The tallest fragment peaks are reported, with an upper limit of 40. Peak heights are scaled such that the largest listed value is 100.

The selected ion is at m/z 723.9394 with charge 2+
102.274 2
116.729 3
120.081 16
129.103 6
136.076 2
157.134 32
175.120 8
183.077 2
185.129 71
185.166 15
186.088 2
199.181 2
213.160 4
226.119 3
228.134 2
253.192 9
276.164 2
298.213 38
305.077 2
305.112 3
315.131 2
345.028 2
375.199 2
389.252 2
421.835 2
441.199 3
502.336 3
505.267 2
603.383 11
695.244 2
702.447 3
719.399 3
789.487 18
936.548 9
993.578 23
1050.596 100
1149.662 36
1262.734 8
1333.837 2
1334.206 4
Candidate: ALLVGGFSVTILTR - 99%
Mods: none
Calculated monoisotopic mass: 1445.8606 Da
Precursor error: +2.5 ppm
Intensity explained: 86%
Bond coverage: 12 of 13
Protein match: NmrA-like domain-containing protein (SMACR_07474, A0A8S8ZJ84)
Organism: Sordaria macrospora
Measured neutral mass: 1445.864 Da
Stretches of unproven order: A1-L2
Explained peaks: 120.081 (imm. F); 157.134 (a2); 175.120 (y1); 185.129 (b2); 185.166 (int LV-CO); 213.160 (int LV); 276.164 (y2); 298.213 (b3); 389.252 (y3); 502.336 (y4); 603.383 (y5); 702.447 (y6); 789.487 (y7); 936.548 (y8); 993.578 (y9); 1050.596 (y10); 1149.662 (y11); 1262.734 (y12)

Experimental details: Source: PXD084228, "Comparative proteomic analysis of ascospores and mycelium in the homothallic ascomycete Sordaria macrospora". Biological source: Sordaria macrospora. Conditions of this sample: genotype: wild type; medium: SWG medium. Digestion: trypsin. Instrument = Q Exactive HF; fragmentation = HCD.